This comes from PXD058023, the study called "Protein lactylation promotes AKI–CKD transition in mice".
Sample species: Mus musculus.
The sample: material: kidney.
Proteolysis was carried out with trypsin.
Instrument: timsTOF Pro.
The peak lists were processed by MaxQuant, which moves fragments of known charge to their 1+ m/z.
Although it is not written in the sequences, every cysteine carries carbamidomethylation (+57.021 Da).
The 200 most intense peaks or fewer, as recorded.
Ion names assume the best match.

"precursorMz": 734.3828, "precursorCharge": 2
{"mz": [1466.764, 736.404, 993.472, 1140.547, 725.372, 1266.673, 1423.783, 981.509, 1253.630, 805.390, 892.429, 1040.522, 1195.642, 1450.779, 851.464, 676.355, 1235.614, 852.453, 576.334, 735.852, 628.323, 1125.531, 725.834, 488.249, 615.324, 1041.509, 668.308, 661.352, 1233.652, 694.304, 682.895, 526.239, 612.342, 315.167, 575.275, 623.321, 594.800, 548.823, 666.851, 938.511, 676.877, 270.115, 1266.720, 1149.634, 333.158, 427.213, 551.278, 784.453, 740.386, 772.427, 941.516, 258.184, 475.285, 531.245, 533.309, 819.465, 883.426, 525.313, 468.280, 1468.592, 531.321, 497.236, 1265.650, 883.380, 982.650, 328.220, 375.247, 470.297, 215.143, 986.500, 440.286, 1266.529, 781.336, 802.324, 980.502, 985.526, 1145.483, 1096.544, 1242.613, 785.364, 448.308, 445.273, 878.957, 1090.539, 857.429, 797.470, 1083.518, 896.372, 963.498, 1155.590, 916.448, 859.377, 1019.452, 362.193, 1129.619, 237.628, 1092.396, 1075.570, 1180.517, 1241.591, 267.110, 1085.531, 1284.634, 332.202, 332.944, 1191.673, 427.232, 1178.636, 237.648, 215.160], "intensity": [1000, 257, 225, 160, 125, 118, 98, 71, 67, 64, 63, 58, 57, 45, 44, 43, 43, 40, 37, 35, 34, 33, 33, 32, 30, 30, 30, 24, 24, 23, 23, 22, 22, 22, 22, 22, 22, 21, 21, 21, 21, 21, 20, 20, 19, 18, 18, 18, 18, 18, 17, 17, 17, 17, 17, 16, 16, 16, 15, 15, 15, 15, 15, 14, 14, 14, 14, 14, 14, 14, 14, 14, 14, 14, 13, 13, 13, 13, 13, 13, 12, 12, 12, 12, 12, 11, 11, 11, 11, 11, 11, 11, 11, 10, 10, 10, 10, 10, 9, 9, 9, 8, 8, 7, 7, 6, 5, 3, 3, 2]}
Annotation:
215.143,b2
315.167,int GEK
328.220,b3
362.193,y2
475.285,b4
497.236,y8^2+
576.334,b5
676.355,y5
725.372,parent-H2O^2+
805.390,y6
892.429,y7
993.472,y8
1140.547,y9
1235.614,b11
1253.630,y10
Candidates, best first:
1. TLLFTSEGEKEK[hydroxyisobutyryl] | 50%
2. TLLFTSEGEK[hydroxyisobutyryl]EK | 40%
The fragments leave the site open.
Species: Mus musculus